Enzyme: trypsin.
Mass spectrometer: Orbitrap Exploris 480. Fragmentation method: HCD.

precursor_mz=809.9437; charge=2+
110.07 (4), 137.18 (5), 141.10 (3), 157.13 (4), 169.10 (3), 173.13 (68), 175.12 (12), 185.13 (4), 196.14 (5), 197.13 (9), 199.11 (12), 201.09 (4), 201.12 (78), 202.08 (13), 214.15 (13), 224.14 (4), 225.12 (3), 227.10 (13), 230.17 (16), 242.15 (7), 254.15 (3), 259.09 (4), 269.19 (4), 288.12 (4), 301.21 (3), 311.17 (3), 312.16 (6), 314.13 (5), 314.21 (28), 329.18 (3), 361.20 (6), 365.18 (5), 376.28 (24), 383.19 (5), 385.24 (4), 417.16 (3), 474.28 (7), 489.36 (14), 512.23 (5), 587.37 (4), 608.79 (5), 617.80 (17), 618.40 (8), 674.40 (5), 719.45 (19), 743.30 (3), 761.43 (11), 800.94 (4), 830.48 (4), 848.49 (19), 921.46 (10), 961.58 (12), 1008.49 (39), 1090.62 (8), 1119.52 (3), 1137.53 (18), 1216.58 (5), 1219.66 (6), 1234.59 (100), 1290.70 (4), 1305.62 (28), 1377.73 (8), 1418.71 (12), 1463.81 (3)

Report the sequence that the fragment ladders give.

The neutral mass calculated from the precursor m/z 809.9437 and charge 2+ is 1617.873 Da.

y ions in order from the C-terminus, measured from water plus a proton (19.018):
y1 376.28: +357.26 = K(+229.16)
y2 489.36: +113.08 = L/I
y3 618.40: +129.04 = E
y4 719.45: +101.05 = T
y5 848.49: +129.04 = E
y6 961.58: +113.09 = L/I
y7 1090.62: +129.04 = E
y8 1219.66: +129.04 = E
y9 1290.70: +71.04 = A
y10 1377.73: +87.03 = S
MH+ - last y ion: 241.15 = a mass that would fit L/I + Q

b ladder, read from the N-terminal end, beginning with a proton (1.007):
b2 242.15: +241.14 = a mass that would fit L/I + Q
b3 329.18: +87.03 = S

Partial sequence: {241.14}SAEELETELK[TMT6plex]. L = Leu or Ile.

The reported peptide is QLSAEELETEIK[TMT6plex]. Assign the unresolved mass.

QL weighs 241.143, for the gap of 241.14.
The whole peptide comes to 1617.866 Da, against 1617.873 measured.

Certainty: secure, 99%
Assignments: 214.15: a2; 224.14: b2-H2O; 225.12: b2-NH3; 230.17: intact tag; 242.15: b2; 288.12: int SAE; 311.17: b3-H2O; 312.16: b3-NH3; 329.18: b3; 376.28: y1; 383.19: b4-NH3; 417.16: int SAEE; 489.36: y2; 512.23: b5-NH3; 618.40: y3; 719.45: y4; 800.94: p-H2O++; 830.48: y5-H2O; 848.49: y5; 961.58: y6; 1090.62: y7; 1219.66: y8; 1290.70: y9; 1377.73: y10